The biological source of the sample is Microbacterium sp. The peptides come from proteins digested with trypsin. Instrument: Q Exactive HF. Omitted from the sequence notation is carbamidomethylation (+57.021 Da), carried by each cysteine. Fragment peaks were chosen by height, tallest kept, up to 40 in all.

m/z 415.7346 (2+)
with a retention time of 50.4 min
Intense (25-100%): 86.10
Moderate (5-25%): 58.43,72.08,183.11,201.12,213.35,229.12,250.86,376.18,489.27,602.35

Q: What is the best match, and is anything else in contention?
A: LDILNDK
Probability: 0.98
Other candidates: -

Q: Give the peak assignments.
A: 86.10 immonium L/I; 489.27 y4; 201.12 a2; 229.12 b2; 602.35 y5; 376.18 y3

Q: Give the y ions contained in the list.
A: y3, y4 and y5.

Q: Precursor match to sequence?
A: With a calculated m/z of 415.7345, the error comes to +0.1 ppm.

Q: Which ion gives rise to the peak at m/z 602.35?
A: The peak at m/z 602.35 is the ion y5, which here means the last 5 residues (ILNDK), charge 1+.